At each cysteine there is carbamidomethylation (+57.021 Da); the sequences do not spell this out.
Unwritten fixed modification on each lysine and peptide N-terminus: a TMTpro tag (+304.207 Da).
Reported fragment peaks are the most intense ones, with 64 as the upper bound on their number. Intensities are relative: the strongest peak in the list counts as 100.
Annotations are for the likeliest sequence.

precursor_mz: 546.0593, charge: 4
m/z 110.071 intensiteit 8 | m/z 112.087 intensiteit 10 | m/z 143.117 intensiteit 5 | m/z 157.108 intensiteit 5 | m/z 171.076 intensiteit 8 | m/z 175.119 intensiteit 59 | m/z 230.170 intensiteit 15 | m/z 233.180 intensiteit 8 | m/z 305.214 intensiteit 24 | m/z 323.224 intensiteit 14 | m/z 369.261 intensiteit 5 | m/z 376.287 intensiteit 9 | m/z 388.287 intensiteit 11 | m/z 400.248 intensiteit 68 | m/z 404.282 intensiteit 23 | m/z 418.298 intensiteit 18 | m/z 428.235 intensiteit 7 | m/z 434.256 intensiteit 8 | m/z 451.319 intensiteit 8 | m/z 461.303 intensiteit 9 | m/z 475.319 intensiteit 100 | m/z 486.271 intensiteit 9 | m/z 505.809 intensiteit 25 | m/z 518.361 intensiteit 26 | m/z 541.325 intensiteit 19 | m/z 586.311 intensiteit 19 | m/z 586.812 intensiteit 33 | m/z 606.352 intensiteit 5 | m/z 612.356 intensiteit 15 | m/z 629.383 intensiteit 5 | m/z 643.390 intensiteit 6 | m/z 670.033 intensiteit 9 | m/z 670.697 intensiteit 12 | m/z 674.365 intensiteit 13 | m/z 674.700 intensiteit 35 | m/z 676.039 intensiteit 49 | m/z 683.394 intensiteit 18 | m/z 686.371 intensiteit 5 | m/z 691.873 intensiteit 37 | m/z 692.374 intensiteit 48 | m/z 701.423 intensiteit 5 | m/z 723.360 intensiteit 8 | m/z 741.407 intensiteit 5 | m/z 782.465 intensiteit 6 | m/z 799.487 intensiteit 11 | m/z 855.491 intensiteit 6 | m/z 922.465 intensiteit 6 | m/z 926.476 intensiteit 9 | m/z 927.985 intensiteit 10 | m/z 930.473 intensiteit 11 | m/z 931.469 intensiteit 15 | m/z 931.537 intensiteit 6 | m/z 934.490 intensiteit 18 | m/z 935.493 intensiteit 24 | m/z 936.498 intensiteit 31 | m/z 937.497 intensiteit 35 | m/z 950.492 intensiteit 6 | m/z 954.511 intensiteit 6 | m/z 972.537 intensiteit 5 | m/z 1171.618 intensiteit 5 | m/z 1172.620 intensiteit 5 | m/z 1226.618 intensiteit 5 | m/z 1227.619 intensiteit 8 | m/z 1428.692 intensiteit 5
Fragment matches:
175.12  y1+ +R
629.38  y5+
799.49  y7+ +VA
400.25  y7++
486.27  y9++ +GD
1171.62  y11+ +AE
586.31  y11++
369.26  b1++ +K
505.81  b4++ +ASD
541.33  b5++ +A
691.87  b8++ +EGD
741.41  b9++ +V
157.11  y1-H2O+
428.24  y3-NH3+
612.36  y5-NH3+
683.39  y6-NH3+
782.47  y7-NH3+
954.51  y9-NH3+
112.09  immonium R-NH3
305.21  tag ion
692.37  b8++ M+1
1172.62  y11+ M+1
Proposed sequence: KASDAEGDVAALNRR, confident
PTMs: only the fixed ones
Formula: C79[13C]14H159N25[15N]4O30
Calculated monoisotopic mass: 2180.2159 Da
Precursor error: -3.6 ppm
Matched intensity: 39%
Bonds covered: 8 of 14
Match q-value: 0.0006
Protein: Isoform 2 of Tropomyosin alpha-4 chain (TPM4, P67936-2)
Observed mass: 2180.208 Da

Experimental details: The origin of the sample is Homo sapiens. Proteolysis was carried out with trypsin. How were the spectra acquired? On Orbitrap Exploris 480, using HCD.